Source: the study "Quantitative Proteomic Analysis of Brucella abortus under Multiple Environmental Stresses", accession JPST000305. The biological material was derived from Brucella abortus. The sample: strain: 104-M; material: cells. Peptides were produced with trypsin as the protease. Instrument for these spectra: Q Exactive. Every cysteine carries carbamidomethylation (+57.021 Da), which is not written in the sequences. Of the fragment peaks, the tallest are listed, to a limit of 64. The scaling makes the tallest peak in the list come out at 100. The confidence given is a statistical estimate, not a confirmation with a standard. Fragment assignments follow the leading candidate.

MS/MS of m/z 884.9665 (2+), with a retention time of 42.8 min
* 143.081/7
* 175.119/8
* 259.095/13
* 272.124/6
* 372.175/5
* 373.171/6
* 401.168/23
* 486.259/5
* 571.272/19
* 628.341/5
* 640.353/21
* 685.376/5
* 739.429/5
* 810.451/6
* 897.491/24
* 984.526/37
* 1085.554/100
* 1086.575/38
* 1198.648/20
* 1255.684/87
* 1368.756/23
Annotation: y1 +R (175.119); y5 (640.353); y6 +V (739.429); y7 +A (810.451); y8 +S (897.491); y9 +S (984.526); y10 +T (1085.554); y11 +I (1198.648); y12 +G (1255.684); y12++ (628.341); y13 +L (1368.756); b2 +AA (143.081); b3 +E (272.124); b4 +E (401.168); b6 +LG (571.272); a4 (373.171); int(EE) (259.095); int(EEL) (372.175)
Leading candidate: AAEELGITSSAVSHQLR (0.99)
Mods: none
Formula: C74H125N23O27
Calculated monoisotopic mass: 1767.9115 Da
Mass error: +3.9 ppm
Intensity explained: 90%
From protein: Transcriptional regulator, LysR family (BruAb2_0835, Q577F6)
Protein positions: 23-39
Organism: Brucella abortus
Neutral mass: 1767.918 Da
Order not fixed by the main ion series: S13-L16